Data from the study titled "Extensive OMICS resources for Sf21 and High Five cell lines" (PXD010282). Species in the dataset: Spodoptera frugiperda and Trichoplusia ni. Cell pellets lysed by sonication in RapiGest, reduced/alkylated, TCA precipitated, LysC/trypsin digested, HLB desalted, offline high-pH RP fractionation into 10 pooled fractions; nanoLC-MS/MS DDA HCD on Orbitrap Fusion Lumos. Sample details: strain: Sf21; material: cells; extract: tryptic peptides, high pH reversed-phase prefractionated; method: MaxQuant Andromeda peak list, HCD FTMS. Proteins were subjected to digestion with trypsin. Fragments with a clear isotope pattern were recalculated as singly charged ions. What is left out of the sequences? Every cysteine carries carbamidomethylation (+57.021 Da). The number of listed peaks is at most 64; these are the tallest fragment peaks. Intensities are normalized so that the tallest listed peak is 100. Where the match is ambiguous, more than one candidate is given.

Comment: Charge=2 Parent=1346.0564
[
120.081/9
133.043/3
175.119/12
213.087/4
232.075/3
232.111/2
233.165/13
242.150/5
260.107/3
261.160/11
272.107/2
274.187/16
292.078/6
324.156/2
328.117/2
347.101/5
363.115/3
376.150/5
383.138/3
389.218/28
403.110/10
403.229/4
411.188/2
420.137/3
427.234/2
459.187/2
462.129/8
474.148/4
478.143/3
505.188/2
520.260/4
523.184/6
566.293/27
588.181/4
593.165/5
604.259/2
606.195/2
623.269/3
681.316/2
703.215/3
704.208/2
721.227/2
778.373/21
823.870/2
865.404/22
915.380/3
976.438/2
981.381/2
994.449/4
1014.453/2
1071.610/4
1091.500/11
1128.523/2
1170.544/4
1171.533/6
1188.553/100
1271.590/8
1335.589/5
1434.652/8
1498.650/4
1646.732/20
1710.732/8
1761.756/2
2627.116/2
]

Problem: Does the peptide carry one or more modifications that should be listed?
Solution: Yes, the following: oxidation on M12.

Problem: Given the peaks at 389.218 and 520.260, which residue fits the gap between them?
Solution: Gap 131.042: methionine (M), residue mass 131.040.

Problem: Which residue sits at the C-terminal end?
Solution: Arginine (R).

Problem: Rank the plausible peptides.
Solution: FLQMCADDPDYM(+15.99)PPESPDYEVR
Estimated confidence: 99%

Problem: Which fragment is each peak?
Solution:
ion	m/z
immonium F	120.081
immonium C(cam)	133.043
y1	175.119
int. DP	213.087
int. CA	232.075
int. QM-CO	232.111
a2	233.165
int. LQ	242.150
int. QM	260.107
b2	261.160
y2	274.187
int. MC	292.078
int. PPE	324.156
int. DDP	328.117
int. CAD	347.101
int. MCA	363.115
int. PDY	376.150
b3	389.218
y3	403.229
int. PPES	411.188
int. QMC	420.137
int. CADD	462.129
int. MCAD	478.143
b4	520.260
int. PDYM(+15.99)	523.184
y4	566.293
int. PDYEV	604.259
int. PPESPD	623.269
y5	681.316
y6	778.373
y7	865.404
y8-H2O	976.438
b8	981.381
y8	994.449
y9	1091.500
y10-H2O	1170.544
y10-NH3	1171.533
y10	1188.553
y11-CH4SO	1271.590
y11	1335.589
y12-CH4SO	1434.652
y12	1498.650
y14-CH4SO	1646.732
y14	1710.732
y15-CH4SO	1761.756

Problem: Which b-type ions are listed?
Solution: b2, b3, b4 and b8.

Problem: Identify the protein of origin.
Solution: 2-oxoglutarate dehydrogenase, mitochondrial (LOC118281649, A0A9R0F0T0, Spodoptera frugiperda), residues 810 to 831; the same sequence is also encoded elsewhere (other genes: 1).